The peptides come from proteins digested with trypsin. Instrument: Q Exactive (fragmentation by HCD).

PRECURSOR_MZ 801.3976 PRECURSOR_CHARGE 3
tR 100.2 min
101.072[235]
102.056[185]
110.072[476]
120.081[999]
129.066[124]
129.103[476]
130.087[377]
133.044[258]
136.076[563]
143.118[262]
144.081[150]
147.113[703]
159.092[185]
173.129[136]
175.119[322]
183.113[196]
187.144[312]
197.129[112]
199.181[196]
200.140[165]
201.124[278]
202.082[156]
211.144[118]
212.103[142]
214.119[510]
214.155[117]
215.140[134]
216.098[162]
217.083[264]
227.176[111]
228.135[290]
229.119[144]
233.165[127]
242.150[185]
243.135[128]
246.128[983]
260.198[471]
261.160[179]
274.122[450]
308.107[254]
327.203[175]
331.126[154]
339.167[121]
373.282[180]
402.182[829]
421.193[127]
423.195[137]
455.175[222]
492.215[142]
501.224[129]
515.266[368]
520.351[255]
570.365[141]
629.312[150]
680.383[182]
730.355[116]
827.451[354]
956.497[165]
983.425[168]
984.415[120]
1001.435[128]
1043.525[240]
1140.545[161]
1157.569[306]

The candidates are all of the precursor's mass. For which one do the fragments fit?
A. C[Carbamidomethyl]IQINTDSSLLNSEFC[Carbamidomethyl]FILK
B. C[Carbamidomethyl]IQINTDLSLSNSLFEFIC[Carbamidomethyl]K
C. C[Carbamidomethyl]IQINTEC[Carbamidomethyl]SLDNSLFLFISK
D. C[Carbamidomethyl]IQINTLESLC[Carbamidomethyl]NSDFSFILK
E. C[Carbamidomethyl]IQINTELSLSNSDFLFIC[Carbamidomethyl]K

A, peptide C[Carbamidomethyl]IQINTDSSLLNSEFC[Carbamidomethyl]FILK. A count of matched b and y ions gives 15 for A, 9 for B, 6 for C, 11 for D and 8 for E.

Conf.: 99%
Peak annotations: [(147.113, "y1"), (260.198, "y2"), (373.282, "y3"), (187.144, "y3 2+"), (520.351, "y4"), (680.383, "y5"), (827.451, "y6"), (956.497, "y7"), (1043.525, "y8"), (1157.569, "y9"), (274.122, "b2"), (402.182, "b3"), (515.266, "b4"), (629.312, "b5"), (730.355, "b6"), (129.103, "y1-H2O"), (130.087, "y1-NH3"), (1140.545, "y9-NH3"), (1001.435, "b9-H2O"), (133.044, "a1"), (246.128, "a2"), (173.129, "int SL-CO"), (183.113, "int SL-H2O"), (199.181, "int LL-CO"), (200.140, "int IN-CO"), (201.124, "int SL"), (202.082, "int NS"), (214.155, "int IQ-CO"), (216.098, "int NT"), (217.083, "int TD"), (227.176, "int LL"), (228.135, "int IN"), (233.165, "int FI-CO"), (242.150, "int IQ"), (261.160, "int FI"), (308.107, "int FC[Carbamidomethyl]"), (331.126, "int NTD"), (421.193, "int C[Carbamidomethyl]FI"), (455.175, "int FC[Carbamidomethyl]F"), (101.072, "imm Q"), (102.056, "imm E"), (120.081, "imm F")]